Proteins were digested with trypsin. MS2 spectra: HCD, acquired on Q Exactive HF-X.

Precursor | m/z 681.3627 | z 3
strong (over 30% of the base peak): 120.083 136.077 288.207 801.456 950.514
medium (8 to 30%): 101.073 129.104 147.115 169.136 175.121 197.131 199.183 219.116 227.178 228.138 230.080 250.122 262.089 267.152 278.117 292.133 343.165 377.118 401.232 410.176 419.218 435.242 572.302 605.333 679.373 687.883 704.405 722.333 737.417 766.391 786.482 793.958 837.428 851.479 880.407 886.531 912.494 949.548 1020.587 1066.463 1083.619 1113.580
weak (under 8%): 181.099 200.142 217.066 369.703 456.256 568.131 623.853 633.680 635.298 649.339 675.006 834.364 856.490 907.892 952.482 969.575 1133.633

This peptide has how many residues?
Number of residues: 17.

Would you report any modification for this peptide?
The answer is yes: oxidation on M5.

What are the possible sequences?
KTFEM[Oxidation]IALYQPVTTDLR (highly likely)

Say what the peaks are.
y(1)+ 175.121
y(2)+ 288.207
y(5)+ 605.333
y(6)+ 704.405
y(7)+ 801.456
y(7)++ 401.232
b(6)+ 766.391
b(7)+ 837.428
b(7)++ 419.218
b(8)+ 950.514
b(9)+ 1113.580
y(8)-NH3+ 912.494
y(8)-H2O++ 456.256
b(5)-H2O+ 635.298
int. PV-CO 169.136
int. PV 197.131
int. YQ 292.133
imm(Q) 101.073
imm(F) 120.083
imm(Y) 136.077
Likely interfering peptide: DNLAYGIDGVVVK, 2+, precursor 681.88. Ions: y(1)+ 147.115, b(2)+ 230.080, b(3)+ 343.165, y(8)+ 786.482, y(9)+ 949.548, y(10)+ 1020.587